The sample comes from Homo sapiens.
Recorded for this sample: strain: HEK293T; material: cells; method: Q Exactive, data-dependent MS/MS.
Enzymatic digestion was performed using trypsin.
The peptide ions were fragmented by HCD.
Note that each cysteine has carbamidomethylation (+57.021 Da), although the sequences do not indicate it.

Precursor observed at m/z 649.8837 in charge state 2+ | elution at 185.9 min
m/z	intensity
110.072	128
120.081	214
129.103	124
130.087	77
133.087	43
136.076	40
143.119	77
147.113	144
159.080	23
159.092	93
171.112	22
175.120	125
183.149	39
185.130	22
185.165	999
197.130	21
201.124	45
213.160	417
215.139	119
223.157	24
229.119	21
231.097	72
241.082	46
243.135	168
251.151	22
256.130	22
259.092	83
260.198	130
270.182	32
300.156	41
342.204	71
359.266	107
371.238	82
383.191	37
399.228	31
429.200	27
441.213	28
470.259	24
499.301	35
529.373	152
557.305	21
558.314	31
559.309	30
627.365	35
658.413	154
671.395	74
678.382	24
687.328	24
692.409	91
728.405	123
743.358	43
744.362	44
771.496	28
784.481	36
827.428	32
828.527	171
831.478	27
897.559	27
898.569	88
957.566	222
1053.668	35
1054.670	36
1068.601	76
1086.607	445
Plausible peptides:
#1 VIQ[+0.9840]EGLEGLVLK 99%
Modified residues: deamidation on Q3
Molecular formula: C59H103N13O19
Monoisotopic mass: 1297.7493 Da
Mass error: +2.7 ppm
Bonds covered: 9 of 11
Protein match: DNA ligase 3 (LIG3, P49916)
Residues: 649-660
Protein's organism: Homo sapiens
Order not fixed by the main ion series: V1-I2, G8-L9
Interpreted peaks: 147.11 y1, 260.20 y2, 359.27 y3, 529.37 y5, 658.41 y6, 771.50 y7, 828.53 y8, 957.57 y9, 1086.61 y10, 213.16 b2, 342.20 b3, 129.10 y1-H2O, 130.09 y1-NH3, 1068.60 y10-H2O, 185.17 a2, 143.12 internal-GL-CO, 171.11 internal-GL, 215.14 internal-IQ[+0.9840]-CO, 231.10 internal-Q[+0.9840]E-CO, 241.08 internal-Q[+0.9840]E-H2O, 243.14 internal-IQ[+0.9840], 259.09 internal-Q[+0.9840]E, 270.18 internal-GLV, 300.16 internal-EGL, 399.23 internal-EGLV, 429.20 internal-IQ[+0.9840]EG